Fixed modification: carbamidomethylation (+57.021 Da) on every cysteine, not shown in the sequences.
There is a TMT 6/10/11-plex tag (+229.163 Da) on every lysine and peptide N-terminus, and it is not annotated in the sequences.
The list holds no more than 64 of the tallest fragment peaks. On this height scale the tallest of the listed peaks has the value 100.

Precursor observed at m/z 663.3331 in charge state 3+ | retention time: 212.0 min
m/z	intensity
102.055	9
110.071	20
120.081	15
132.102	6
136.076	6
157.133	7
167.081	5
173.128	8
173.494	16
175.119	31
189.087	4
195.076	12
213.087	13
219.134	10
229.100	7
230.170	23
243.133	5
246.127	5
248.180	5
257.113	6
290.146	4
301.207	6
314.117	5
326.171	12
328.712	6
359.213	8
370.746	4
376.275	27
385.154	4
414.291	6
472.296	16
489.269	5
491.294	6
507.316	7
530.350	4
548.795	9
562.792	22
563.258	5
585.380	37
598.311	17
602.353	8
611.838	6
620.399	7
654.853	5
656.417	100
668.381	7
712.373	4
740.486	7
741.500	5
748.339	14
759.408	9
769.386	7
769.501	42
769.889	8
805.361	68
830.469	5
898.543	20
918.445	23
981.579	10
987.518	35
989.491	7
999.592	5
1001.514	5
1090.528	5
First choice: AISEELDHALNDMTSI - 0.99
Formula: C81[13C]4H139N20[15N]O31S | Monoisotopic mass: 1986.9771 Da | Mass error: +0.2 ppm | Intensity explained: 22% | Bond coverage: 10 of 15 | Measured neutral mass: 1986.977 Da
Identified fragments: 102.055 imm. E; 110.071 imm. H; 132.102 y1; 219.134 y2; 230.170 cleaved tag; 301.207 b1; 414.291 b2; 562.792 b8++; 598.311 b9++; 654.853 b10++; 759.408 b5; 769.386 b12++; 769.889 b12++ M+1; 987.518 b7
Further peaks fit a co-eluting peptide: ELLALETALGGQCLDR (3+), giving 175.119 y1; 290.146 y2; 472.296 b2; 563.258 y4; 585.380 b3; 656.417 b4; 748.339 y6; 769.501 b5; 805.361 y7; 898.543 b6; 918.445 y8; 999.592 b7; 1090.528 y10

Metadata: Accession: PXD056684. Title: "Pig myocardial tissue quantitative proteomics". Species sampled: Sus scrofa domesticus. Sample details: strain: Large White; material: myocardial tissue. The protease used was trypsin. Instrument used: Orbitrap Fusion. Fragmentation used: HCD.